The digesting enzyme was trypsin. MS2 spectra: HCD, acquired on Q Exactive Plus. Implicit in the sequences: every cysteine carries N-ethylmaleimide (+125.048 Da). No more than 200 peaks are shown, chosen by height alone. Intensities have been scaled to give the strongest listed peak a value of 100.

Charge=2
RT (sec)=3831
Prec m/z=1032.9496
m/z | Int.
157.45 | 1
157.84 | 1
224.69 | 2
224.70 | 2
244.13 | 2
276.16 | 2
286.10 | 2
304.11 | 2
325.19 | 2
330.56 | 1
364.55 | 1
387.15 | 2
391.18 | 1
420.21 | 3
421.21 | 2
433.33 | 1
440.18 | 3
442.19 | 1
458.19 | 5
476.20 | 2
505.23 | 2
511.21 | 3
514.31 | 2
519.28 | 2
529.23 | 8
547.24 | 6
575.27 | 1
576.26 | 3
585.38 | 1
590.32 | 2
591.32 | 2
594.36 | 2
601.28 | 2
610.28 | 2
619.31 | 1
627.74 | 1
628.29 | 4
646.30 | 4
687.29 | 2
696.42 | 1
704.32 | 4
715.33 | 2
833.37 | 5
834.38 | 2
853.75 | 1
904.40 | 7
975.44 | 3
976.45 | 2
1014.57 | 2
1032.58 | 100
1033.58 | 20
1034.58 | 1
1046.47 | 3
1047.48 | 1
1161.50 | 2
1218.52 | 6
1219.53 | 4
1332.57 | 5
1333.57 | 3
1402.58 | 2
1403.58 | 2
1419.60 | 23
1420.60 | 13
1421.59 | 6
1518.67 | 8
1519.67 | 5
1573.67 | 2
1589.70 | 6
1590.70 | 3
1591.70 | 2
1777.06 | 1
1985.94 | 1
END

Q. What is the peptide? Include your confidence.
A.
1. SSETAAVSNGDAAAEQANDEK (confidence 0.99)

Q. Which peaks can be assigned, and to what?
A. 1419.60 (y14) | 1420.60 (y14 iso1) | 1518.67 (y15) | 529.23 (b6-H2O) | 904.40 (b10) | 547.24 (b6) | 1218.52 (y12) | 1421.59 (y14 iso2) | 1589.70 (y16) | 1519.67 (y15 iso1) | 833.37 (y7) | 458.19 (b5-H2O) | 1332.57 (y13) | 628.29 (b7-H2O) | 646.30 (b7) | 704.32 (y6) | 1219.53 (y12 iso1) | 576.26 (y5) | 1046.47 (y10) | 1590.70 (y16 iso1) | 975.44 (y9) | 1333.57 (y13 iso1) | 476.20 (b5) | 286.10 (b3-H2O) | 1403.58 (y14-NH3 iso1) | 1161.50 (b13) | 276.16 (y2) | 687.29 (y6-NH3) | 244.13 (internal TAA) | 304.11 (b3) | 976.45 (y9 iso1) | 505.23 (y4) | 1591.70 (y16 iso2) | 834.38 (y7 iso1) | 715.33 (b8-H2O) | 387.15 (b4-H2O) | 1402.58 (y14-NH3) | 1047.48 (y10 iso1) | 391.18 (y3)

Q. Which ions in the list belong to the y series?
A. y2, y3, y4, y5, y6, y7, y9, y10, y12, y13, y14, y15 and y16.